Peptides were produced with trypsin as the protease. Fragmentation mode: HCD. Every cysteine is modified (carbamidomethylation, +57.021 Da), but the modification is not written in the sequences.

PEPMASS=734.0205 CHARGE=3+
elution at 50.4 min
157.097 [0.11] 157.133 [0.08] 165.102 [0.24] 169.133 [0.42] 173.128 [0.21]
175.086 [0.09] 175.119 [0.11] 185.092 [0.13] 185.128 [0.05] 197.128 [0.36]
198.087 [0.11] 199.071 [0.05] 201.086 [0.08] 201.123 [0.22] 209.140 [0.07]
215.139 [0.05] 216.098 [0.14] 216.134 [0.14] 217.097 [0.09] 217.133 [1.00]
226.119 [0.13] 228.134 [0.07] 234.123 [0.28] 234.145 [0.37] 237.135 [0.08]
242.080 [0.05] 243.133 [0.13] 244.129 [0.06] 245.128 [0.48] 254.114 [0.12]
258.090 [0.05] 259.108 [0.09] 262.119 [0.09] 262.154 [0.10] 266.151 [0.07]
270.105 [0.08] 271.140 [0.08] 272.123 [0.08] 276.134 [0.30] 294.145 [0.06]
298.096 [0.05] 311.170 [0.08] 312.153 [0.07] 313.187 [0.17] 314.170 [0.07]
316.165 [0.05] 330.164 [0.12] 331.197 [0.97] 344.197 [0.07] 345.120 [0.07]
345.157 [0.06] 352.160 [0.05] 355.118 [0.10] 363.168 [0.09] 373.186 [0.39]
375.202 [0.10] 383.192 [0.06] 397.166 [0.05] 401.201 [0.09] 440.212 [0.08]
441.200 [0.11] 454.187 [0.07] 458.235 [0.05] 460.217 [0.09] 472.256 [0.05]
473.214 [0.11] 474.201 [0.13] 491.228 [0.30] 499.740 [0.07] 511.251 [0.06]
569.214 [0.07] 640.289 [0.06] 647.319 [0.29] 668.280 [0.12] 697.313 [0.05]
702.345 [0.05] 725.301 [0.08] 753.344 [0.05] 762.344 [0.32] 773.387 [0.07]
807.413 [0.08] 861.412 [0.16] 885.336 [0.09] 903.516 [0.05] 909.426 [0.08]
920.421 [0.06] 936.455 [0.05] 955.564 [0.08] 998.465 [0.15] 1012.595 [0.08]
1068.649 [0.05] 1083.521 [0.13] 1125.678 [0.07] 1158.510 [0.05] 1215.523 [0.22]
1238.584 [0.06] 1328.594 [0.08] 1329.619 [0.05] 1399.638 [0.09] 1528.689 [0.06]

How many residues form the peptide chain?
Length: 20 residues.

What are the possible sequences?
VPFQSLEALGCHVDGVCPSK (99%)

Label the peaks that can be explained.
331.197 (y3), 169.133 (a2), 373.186 (int PFQ), 234.145 (y2), 197.128 (b2), 762.344 (y7), 491.228 (y4), 647.319 (y6), 1215.523 (y11), 313.187 (y3-H2O), 861.412 (y8), 998.465 (y9), 216.134 (y2-H2O), 474.201 (y4-NH3), 330.164 (int SLE), 157.097 (y3-H2O++), 473.214 (y4-H2O), 355.118 (int GCH), 401.201 (int SLEA), 363.168 (int FQS), 460.217 (int PFQS), 1399.638 (y13), 272.123 (int VDG), 314.170 (y3-NH3), 312.153 (int SLE-H2O), 454.187 (int GCHV), 344.197 (b3), 345.120 (int CPS), 499.740 (y9++), 345.157 (int FQS-H2O), 920.421 (y17-NH3++), 1528.689 (y14), 702.345 (int PFQSLE), 397.166 (int CHV), 472.256 (b4), 352.160 (int HVD), 1158.510 (y10)

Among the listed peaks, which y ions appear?
y2, y3, y4, y6, y7, y8, y9, y10, y11, y13 and y14.

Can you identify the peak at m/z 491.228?
The peak at m/z 491.228 is the ion y4, which here means the last 4 residues (CPSK), charge 1+.

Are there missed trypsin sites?
Missed sites: 0.

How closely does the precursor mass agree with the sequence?
The error is -2.5 ppm, given a calculated m/z of 734.0224.